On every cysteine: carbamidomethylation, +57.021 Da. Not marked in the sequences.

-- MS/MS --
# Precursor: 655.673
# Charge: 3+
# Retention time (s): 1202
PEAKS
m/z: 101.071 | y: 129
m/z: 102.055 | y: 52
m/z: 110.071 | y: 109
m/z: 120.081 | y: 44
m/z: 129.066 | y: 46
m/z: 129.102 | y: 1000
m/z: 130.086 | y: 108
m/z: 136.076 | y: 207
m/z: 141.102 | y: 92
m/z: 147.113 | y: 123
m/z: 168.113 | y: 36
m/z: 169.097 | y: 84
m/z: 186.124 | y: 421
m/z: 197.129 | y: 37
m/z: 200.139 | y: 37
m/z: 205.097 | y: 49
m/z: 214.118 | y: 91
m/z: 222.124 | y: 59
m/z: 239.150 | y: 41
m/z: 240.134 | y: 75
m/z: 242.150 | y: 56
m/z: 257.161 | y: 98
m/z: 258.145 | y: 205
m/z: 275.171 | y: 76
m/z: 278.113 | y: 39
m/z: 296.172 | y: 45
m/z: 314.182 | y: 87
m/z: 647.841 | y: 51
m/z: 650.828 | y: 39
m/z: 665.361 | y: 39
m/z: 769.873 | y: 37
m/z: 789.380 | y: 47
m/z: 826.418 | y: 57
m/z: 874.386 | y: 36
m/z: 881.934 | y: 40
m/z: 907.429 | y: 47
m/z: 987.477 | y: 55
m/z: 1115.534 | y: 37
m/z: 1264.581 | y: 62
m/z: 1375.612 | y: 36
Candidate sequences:
1. GKQLEDGRTLSDYNIQK [99%]
Formula: C83H137N25O30
Monoisotopic mass: 1963.9963 Da
Share of listed intensity explained: 76%
Neutral mass: 1963.997 Da
Order not fixed by the main ion series: G1-K2, E5-D6, G7-D12, Y13-N14
Annotation:
ion	m/z
y1-H2O	129.102
b2	186.124
immonium Y	136.076
y2-NH3	258.145
immonium Q	101.071
y1	147.113
y1-NH3	130.086
y2-H2O	257.161
b3	314.182
b2-NH3	169.097
y2	275.171
y14(2+)	826.418
internal-QL	242.150
immonium E	102.055
y11(2+)	647.841
b14(2+)	789.380
b3-H2O	296.172
y15-NH3(2+)	881.934
internal-YN	278.113
b12(2+)	650.828
y5	665.361
y13(2+)	769.873
b2-H2O	168.113

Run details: This one is from Homo sapiens. The spectra were recorded with HCD fragmentation.